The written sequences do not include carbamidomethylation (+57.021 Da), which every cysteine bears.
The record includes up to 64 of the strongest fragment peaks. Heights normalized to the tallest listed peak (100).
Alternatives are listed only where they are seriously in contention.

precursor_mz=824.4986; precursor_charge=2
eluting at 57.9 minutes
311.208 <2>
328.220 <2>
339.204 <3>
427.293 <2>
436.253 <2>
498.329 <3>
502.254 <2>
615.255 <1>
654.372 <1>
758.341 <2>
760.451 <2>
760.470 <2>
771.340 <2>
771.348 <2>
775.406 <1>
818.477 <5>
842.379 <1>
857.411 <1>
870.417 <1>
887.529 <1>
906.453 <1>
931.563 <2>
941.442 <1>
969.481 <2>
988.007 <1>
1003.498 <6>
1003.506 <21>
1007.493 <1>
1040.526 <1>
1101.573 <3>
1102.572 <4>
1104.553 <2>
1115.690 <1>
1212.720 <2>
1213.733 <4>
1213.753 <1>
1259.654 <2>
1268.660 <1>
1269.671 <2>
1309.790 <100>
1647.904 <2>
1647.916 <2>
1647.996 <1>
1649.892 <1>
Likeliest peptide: GAPIPPAILGPQLLYK, 90%
PTMs: none
Precursor error: +4.1 ppm
Share of listed intensity explained: 60%
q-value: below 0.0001
Observed mass: 1646.983 Da
Marked peaks: 818.477 is y7, 931.563 is y8, 1115.690 is y10, 1212.720 is y11, 1309.790 is y12, 760.470 is y14^2+, 339.204 is b4, 436.253 is b5, 887.529 is b10, 311.208 is a4, 1647.996 is prec
Probable co-eluting peptide: TLIVAPQTAGCVGVVPMQCLQVK [z=3] - 427.293 is b4, 498.329 is b5, 906.453 is y7, 1003.506 is y8, 1102.572 is y9, 1268.660 is b13

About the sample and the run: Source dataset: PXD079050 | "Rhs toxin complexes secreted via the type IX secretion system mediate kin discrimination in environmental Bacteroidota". Species sampled: Chryseobacterium nematophagum. Proteolysis was carried out with trypsin. Acquisition was done on timsTOF HT.